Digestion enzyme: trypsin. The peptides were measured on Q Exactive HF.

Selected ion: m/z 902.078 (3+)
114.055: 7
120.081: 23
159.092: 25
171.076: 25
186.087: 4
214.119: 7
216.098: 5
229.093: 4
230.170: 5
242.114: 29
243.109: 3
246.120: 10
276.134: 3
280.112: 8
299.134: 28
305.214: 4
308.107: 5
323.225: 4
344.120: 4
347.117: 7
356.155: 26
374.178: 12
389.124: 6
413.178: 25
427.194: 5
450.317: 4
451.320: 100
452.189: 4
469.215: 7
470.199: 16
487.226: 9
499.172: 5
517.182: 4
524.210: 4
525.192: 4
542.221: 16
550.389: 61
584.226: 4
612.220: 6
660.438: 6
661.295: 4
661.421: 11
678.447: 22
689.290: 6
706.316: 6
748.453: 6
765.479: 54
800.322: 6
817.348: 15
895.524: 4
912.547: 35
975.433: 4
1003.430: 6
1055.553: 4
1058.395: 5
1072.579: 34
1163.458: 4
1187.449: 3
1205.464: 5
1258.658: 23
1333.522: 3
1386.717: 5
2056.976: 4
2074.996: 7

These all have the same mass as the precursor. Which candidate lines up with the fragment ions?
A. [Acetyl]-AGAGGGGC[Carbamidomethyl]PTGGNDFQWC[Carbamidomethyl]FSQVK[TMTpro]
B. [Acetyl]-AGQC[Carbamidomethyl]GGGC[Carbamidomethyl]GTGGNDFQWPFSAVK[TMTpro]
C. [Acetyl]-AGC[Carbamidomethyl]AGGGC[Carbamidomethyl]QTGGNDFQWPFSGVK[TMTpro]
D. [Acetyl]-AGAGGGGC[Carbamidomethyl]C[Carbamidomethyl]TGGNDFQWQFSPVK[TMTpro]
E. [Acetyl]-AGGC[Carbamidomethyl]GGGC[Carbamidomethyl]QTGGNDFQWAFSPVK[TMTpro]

A: [Acetyl]-AGAGGGGC[Carbamidomethyl]PTGGNDFQWC[Carbamidomethyl]FSQVK[TMTpro]. A count of matched b and y ions gives 16 for A, 6 for B, 4 for C, 10 for D and 4 for E.

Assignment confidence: 99%
Explained peaks: y1+ = 451.320, y2+ = 550.389, y4+ = 765.479, y5+ = 912.547, y6+ = 1072.579, b3+ = 242.114, b4+ = 299.134, b5+ = 356.155, b6+ = 413.178, immonium W = 159.092, b2+ = 171.076, immonium F = 120.081, y7+ = 1258.658, y3+ = 678.447, internal PTGGND = 542.221, b7+ = 470.199, y3-NH3+ = 661.421, internal C[Carbamidomethyl]F-CO = 280.112, y15+ = 2074.996, b1+ = 114.055, a3+ = 214.119, internal WC[Carbamidomethyl] = 347.117, y4-NH3+ = 748.453, y3-H2O+ = 660.438, b8-H2O+ = 612.220, internal PTGGN = 427.194, internal SQ = 216.098, y8+ = 1386.717, internal C[Carbamidomethyl]F = 308.107, y15-H2O+ = 2056.976, tag ion = 305.214, internal GGN = 229.093, b7-H2O+ = 452.189, internal GAG = 186.087, y6-NH3+ = 1055.553, internal GGND = 344.120, y5-NH3+ = 895.524, internal FQ = 276.134, internal GAGG = 243.109